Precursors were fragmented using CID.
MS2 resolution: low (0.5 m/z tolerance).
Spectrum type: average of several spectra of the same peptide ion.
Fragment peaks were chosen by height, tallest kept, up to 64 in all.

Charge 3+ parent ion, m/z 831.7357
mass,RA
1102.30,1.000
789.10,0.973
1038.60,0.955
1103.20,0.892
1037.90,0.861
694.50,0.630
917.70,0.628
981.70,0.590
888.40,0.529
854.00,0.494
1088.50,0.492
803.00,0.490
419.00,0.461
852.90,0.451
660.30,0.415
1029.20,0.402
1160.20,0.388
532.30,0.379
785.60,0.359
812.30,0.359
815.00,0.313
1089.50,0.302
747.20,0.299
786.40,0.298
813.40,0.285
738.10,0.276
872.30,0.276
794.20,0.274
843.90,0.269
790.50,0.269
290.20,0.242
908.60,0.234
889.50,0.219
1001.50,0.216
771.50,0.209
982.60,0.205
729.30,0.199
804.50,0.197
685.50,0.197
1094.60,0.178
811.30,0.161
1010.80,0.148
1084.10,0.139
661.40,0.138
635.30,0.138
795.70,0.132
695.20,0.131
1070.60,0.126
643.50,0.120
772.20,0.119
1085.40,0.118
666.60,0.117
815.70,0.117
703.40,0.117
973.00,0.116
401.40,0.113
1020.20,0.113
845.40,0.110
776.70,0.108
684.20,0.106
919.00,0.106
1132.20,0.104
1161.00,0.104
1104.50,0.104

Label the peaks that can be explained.
- 290.20: y(2)
- 419.00: y(3)
- 532.30: y(4)
- 660.30: y(5)
- 888.40: y(7)
- 1001.50: y(8)
- 1088.50: y(9)
- 811.30: y(14)(2+)
- 401.40: b(7)(2+)
- 872.30: b(8)
- 703.40: b(13)(2+)
- 852.90: b(16)(2+)
- 917.70: b(17)(2+)
- 981.70: b(18)(2+)
- 1037.90: b(19)(2+)
- 1102.30: b(20)(2+)
- 1160.20: b(21)(2+)
- 843.90: b(16)-H2O(2+)
- 908.60: b(17)-H2O(2+)
- 1104.50: a(10)
- 661.40: y(5)+i
- 889.50: y(7)+i
- 1089.50: y(9)+i

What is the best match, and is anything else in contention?
1. HSQSLTM(+15.99)APYSSVSLVEQLEDR (confident, 99%)

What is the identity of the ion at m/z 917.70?
That peak, m/z 917.70, is b(17)(2+): the first 17 residues (HSQSLTMAPYSSVSLVE), charge 2+.

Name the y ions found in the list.
y2, y3, y4, y5, y7, y8, y9 and y14.